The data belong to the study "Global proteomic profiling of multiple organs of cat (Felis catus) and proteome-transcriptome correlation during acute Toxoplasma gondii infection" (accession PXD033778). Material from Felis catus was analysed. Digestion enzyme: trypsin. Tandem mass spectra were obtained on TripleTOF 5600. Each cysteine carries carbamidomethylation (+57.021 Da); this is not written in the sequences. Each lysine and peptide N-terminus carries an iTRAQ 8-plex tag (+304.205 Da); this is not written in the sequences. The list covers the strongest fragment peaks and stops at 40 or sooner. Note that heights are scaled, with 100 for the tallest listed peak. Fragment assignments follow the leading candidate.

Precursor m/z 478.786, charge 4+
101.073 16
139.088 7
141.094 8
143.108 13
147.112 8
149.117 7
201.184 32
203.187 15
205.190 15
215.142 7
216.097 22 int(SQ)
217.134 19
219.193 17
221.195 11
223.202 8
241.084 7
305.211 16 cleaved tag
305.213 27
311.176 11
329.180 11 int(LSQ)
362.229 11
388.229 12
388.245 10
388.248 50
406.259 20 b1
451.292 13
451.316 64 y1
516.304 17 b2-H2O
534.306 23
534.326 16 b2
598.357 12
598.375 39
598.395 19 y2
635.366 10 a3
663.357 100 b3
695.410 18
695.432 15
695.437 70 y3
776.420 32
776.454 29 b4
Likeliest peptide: TQELLSQLPFK (99%)
Mods: only the fixed ones | Bond coverage: 7 of 10 | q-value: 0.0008 | Protein match: Glutaredoxin-1 (GLRX, A0ABI7WSP4) | Location: 29-39 | Taxon: Felis catus | Neutral mass: 1911.115 Da | Order not fixed by the main ion series: L5-L8